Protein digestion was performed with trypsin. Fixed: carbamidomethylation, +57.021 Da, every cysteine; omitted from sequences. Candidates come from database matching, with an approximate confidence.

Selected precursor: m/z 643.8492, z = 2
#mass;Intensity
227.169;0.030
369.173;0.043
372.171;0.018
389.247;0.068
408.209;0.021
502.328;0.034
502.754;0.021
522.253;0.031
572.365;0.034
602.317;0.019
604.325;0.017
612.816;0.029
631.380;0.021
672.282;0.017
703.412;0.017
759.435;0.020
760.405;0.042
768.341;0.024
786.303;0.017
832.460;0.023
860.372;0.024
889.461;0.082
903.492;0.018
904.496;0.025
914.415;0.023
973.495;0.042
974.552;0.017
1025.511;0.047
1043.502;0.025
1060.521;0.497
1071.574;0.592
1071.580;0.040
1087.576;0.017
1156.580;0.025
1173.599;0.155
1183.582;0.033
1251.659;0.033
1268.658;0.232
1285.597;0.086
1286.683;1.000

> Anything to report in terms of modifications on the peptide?
None.

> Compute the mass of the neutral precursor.
1285.684 Da, which is the difference m/z − 1.00728 multiplied by 2.

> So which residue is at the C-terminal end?
Lysine (K).

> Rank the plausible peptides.
LIGNEEEINKK
Posterior probability: 99%

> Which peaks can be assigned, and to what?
[(1286.683, "precursor"), (1060.521, "y_9"), (1173.599, "y_10"), (889.461, "y_7"), (389.247, "y_3"), (760.405, "y_6"), (502.328, "y_4"), (522.253, "y_9-NH3++"), (227.169, "b_2"), (1043.502, "y_9-NH3"), (1156.580, "y_10-NH3"), (768.341, "b_7-NH3"), (631.380, "y_5"), (372.171, "internal EEI")]

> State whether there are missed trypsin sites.
1 skipped, after K10.

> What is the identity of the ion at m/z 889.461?
The ion y_7 accounts for m/z 889.461: the last 7 residues (EEEINKK), charge 1+.